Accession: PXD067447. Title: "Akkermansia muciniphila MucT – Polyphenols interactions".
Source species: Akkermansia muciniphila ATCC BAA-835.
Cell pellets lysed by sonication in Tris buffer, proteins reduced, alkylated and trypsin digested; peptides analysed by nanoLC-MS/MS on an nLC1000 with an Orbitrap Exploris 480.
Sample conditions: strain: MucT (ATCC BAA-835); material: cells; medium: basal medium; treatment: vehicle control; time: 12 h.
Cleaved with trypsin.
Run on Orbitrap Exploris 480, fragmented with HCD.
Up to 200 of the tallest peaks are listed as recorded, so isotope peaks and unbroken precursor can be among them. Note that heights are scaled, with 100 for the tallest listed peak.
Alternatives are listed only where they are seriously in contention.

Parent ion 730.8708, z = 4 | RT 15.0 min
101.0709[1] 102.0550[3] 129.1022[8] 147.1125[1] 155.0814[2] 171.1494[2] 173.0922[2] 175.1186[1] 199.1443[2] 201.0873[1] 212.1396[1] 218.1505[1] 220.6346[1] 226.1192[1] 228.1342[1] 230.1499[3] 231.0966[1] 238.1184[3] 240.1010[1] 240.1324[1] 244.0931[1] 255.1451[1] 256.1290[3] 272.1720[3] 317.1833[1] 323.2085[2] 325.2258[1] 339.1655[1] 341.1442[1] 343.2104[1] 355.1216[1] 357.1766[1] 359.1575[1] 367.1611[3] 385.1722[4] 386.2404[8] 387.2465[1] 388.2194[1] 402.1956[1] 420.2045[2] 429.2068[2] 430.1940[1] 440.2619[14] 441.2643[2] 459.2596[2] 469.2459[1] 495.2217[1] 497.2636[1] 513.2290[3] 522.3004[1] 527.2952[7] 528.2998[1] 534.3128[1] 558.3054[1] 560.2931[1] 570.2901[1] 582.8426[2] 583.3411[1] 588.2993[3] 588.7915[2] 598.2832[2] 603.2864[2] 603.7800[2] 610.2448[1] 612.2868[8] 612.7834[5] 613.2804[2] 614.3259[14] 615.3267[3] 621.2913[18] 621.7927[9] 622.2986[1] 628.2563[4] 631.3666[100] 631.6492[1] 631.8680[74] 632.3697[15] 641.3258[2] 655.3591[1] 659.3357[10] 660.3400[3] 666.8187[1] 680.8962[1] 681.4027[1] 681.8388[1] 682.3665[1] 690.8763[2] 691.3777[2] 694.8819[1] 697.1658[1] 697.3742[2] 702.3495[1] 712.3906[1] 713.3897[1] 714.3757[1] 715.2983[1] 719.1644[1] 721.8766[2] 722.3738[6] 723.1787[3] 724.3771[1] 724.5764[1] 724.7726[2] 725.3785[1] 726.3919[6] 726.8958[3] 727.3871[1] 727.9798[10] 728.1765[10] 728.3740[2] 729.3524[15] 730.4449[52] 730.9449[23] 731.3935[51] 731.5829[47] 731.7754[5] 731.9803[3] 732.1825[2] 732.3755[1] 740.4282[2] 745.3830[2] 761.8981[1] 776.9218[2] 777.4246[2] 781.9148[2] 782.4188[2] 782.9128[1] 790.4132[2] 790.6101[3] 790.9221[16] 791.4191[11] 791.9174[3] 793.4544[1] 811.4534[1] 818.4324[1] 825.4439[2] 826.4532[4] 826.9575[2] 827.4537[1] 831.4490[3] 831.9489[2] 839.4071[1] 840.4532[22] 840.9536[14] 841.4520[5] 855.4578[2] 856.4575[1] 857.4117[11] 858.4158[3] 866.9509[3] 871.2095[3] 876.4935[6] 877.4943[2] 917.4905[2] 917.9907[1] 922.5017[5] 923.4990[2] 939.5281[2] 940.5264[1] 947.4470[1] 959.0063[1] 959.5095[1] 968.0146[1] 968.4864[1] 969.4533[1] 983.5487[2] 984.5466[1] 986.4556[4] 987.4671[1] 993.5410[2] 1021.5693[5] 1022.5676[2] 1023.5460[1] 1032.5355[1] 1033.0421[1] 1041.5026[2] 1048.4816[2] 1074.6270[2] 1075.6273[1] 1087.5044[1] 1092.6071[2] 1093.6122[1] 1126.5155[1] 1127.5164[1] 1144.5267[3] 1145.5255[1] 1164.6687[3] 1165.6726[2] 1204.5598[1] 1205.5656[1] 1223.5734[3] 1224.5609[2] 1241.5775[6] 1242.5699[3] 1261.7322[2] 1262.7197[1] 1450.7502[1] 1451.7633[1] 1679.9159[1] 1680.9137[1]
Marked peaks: 175.1186 (y1), 272.1720 (y2), 343.2104 (y3), 440.2619 (y4), 220.6346 (y4²⁺), 527.2952 (y5), 614.3259 (y6), 857.4117 (y8), 429.2068 (y8²⁺), 986.4556 (y9), 1087.5044 (y10), 1144.5267 (y11), 1241.5775 (y12), 621.2913 (y12²⁺), 722.3738 (y21³⁺), 230.1499 (b2), 317.1833 (b3), 388.2194 (b4), 459.2596 (b5), 588.2993 (b6), 659.3357 (b7), 855.4578 (b9), 983.5487 (b10), 655.3591 (b13²⁺), 690.8763 (b14²⁺), 726.3919 (b15²⁺), 790.9221 (b16²⁺), 840.4532 (b17²⁺), 917.4905 (b19²⁺), 968.0146 (b20²⁺), 1032.5355 (b21²⁺), 255.1451 (y2-NH3), 839.4071 (y8-H2O), 420.2045 (y8-H2O²⁺), 1126.5155 (y11-H2O), 1223.5734 (y12-H2O), 1224.5609 (y12-NH3), 612.2868 (y12-H2O²⁺), 212.1396 (b2-H2O), 570.2901 (b6-H2O), 641.3258 (b7-H2O), 682.3665 (b14-NH3²⁺), 781.9148 (b16-H2O²⁺), 831.4490 (b17-H2O²⁺), 959.0063 (b20-H2O²⁺), 155.0814 (int. PG), 173.0922 (int. TA), 201.0873 (int. AE), 226.1192 (int. PQ), 231.0966 (int. TE), 238.1184 (int. PGT-H2O), 244.0931 (int. QD), 256.1290 (int. PGT), 325.2258 (int. PVK), 341.1442 (int. TEQ-H2O), 359.1575 (int. TEQ), 385.1722 (int. PGTE), 513.2290 (int. PGTEQ), 598.2832 (int. PQTAAE), 628.2563 (int. PGTEQD), 101.0709 (immonium Q), 102.0550 (immonium E), 441.2643 (y4 isotope), 528.2998 (y5 isotope), 612.7834 (y12-H2O²⁺ isotope), 613.2804 (y12-H2O²⁺ 2nd isotope), 615.3267 (y6 isotope), 621.7927 (y12²⁺ isotope), 622.2986 (y12²⁺ 2nd isotope), 660.3400 (b7 isotope), 691.3777 (b14²⁺ isotope), 726.8958 (b15²⁺ isotope), 782.4188 (b16-H2O²⁺ isotope), 791.4191 (b16²⁺ isotope), 791.9174 (b16²⁺ 2nd isotope), 831.9489 (b17-H2O²⁺ isotope), 840.9536 (b17²⁺ isotope), 841.4520 (b17²⁺ 2nd isotope), 856.4575 (b9 isotope), 858.4158 (y8 isotope), 917.9907 (b19²⁺ isotope), 959.5095 (b20-H2O²⁺ isotope), 984.5466 (b10 isotope), 987.4671 (y9 isotope), 1033.0421 (b21²⁺ isotope), 1127.5164 (y11-H2O isotope), 1145.5255 (y11 isotope), 1242.5699 (y12 isotope)
Candidate: TKSAAEAPVKPQTAAEVPGTEQDSSPAPR
Probability: 99%
Mods: none
Error: -1.1 ppm
Bonds covered: 24 of 28
Protein match: Transcription termination factor Rho (rho, B2UQ10)
Protein positions: 27-55
Observed mass: 2919.454 Da
Stretches of unproven order: T1-K2, P11-T13, Q22-D23